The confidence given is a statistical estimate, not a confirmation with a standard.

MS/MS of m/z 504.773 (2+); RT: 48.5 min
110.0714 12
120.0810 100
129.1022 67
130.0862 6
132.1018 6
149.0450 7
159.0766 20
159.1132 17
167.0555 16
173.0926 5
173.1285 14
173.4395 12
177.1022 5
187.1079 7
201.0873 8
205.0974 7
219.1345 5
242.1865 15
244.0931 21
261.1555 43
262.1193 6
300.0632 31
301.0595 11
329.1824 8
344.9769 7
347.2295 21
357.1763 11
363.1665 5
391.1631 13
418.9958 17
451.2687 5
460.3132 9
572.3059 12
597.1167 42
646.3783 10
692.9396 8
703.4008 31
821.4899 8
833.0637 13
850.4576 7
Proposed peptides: {"SAFGGEIKSI": "99%"}
Modified residues: none
Molecular formula: C45H73N11O15
Protein match: Voltage-dependent calcium channel subunit alpha-2/delta-3 (CACNA2D3, Q8IZS8)
Residues: 47-56
Protein's organism: Homo sapiens
Residues whose order the peaks leave open: S1-A2, G5-E6
Fragment ions: {"immonium F": 120.0810, "y1+": 132.1018, "b2+": 159.0766, "y2+": 219.1345, "int(GGE)": 244.0931, "int(FGG)": 262.1193, "y3+": 347.2295, "int(GGEI)": 357.1763, "b4+": 363.1665, "int(FGGE)": 391.1631, "y4+": 460.3132, "y6+": 646.3783, "y7+": 703.4008}

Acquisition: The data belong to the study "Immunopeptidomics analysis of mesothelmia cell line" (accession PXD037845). Sampled organism(s): Homo sapiens. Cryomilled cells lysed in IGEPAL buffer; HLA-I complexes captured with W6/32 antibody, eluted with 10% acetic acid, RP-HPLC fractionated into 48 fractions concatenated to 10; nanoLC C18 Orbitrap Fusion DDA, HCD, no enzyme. Note that the peptides were measured with no protease digestion. The experiment used Orbitrap Fusion as its mass spectrometer.